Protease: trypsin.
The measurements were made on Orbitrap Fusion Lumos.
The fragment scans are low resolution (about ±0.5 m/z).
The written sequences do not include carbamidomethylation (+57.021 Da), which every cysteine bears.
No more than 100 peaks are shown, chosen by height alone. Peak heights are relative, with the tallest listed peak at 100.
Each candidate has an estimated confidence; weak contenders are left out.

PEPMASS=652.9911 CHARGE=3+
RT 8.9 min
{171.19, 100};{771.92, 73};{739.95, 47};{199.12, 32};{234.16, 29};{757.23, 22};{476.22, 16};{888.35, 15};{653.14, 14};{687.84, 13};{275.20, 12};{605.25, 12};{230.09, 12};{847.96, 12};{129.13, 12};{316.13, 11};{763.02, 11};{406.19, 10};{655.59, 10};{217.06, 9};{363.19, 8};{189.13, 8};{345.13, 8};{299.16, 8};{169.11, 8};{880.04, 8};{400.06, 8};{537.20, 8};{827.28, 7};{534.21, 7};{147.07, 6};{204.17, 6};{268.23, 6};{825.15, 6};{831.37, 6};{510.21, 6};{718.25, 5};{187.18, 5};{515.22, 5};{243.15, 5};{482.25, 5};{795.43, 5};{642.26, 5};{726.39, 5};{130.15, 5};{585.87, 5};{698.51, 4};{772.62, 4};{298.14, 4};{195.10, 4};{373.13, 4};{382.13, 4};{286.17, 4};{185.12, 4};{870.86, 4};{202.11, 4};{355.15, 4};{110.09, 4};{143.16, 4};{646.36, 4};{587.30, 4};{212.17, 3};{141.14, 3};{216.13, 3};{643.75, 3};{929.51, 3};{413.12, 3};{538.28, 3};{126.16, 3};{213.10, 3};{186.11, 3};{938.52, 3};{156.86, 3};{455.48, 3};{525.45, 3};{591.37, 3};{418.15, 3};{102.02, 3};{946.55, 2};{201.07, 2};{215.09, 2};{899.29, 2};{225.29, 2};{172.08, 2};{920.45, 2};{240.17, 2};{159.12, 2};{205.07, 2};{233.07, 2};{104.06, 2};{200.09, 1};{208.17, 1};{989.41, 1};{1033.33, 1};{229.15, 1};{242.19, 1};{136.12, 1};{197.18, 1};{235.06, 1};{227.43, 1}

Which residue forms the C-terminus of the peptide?
K, that is, lysine.

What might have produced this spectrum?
{"VVSEPAM(+15.99)GHSDLLELESK": 0.99}

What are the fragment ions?
110.09 -> imm(H), 129.13 -> y_1-H2O, 147.07 -> y_1, 171.19 -> a_2, 199.12 -> b_2, 216.13 -> y_2-H2O, 217.06 -> y_2-NH3, 234.16 -> y_2, 286.17 -> b_3, 345.13 -> y_3-H2O, 363.19 -> y_3, 476.22 -> y_4, 585.87 -> y_10^2+, 605.25 -> y_5, 687.84 -> y_12^2+, 763.02 -> y_14-H2O^2+, 771.92 -> y_14^2+, 831.37 -> y_7, 880.04 -> y_16^2+, 946.55 -> y_8

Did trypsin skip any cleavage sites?
None.

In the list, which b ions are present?
b2 and b3.

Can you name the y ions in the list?
y1, y2, y3, y4, y5, y7, y8, y10, y12, y14 and y16.